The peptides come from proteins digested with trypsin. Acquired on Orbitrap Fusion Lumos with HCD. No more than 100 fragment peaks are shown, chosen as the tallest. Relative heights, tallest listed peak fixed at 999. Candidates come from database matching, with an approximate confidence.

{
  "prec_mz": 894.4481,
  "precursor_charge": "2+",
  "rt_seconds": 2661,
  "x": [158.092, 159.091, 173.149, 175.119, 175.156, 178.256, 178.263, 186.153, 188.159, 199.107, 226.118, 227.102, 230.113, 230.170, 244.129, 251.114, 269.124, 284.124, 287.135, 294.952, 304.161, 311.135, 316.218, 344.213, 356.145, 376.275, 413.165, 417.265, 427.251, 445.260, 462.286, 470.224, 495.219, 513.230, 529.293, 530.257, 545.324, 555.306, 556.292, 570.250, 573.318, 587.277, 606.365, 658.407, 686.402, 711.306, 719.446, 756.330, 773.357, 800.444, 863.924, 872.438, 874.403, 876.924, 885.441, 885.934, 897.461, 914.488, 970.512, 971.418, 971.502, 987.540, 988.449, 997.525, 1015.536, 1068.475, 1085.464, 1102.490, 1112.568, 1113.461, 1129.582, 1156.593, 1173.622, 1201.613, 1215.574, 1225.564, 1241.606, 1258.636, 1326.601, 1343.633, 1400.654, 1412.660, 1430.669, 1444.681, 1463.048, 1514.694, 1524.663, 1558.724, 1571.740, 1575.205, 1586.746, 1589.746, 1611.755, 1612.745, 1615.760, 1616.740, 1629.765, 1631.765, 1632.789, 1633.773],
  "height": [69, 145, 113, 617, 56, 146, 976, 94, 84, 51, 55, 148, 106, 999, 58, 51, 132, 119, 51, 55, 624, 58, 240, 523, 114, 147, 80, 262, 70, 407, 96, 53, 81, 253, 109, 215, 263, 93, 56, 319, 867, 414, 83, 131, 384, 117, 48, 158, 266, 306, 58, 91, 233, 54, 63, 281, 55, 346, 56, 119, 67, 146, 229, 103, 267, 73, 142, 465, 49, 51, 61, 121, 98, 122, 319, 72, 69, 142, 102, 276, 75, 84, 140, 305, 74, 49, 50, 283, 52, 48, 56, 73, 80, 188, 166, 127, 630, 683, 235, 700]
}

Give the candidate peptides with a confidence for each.
[+229.1629]-NTQINNTWGPEER (99%)

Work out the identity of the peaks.
- 230.170: intact tag
- 573.318: b3+
- 304.161: y2+
- 175.119: y1+
- 344.213: b1+
- 1102.490: y9+
- 587.277: y5+
- 445.260: b2+
- 686.402: b4+
- 914.488: b6+
- 1215.574: y10+
- 570.250: y5-NH3+
- 800.444: b5+
- 1444.681: y12+
- 885.934: parent-NH3++
- 1343.633: y11+
- 1015.536: b7+
- 773.357: y6+
- 545.324: a3+
- 417.265: a2+
- 513.230: y4-NH3+
- 316.218: a1+
- 874.403: y7+
- 988.449: y8+
- 530.257: y4+
- 756.330: y6-NH3+
- 227.102: PE internal
- 987.540: a7+
- 159.091: W immonium
- 1085.464: y9-NH3+
- 1258.636: b9+
- 658.407: a4+
- 1201.613: b8+
- 284.124: GPE internal
- 971.418: y8-NH3+
- 356.145: PEE internal
- 230.113: TQ internal
- 997.525: b7-H2O+
- 1326.601: y11-NH3+
- 1173.622: a8+
- 555.306: b3-H2O+
- 413.165: GPEE internal
- 427.251: b2-H2O+
- 158.092: y1-NH3+
- 1241.606: b9-NH3+
- 885.441: parent-H2O++
- 556.292: b3-NH3+
- 897.461: b6-NH3+
- 287.135: y2-NH3+
- 199.107: PE-CO internal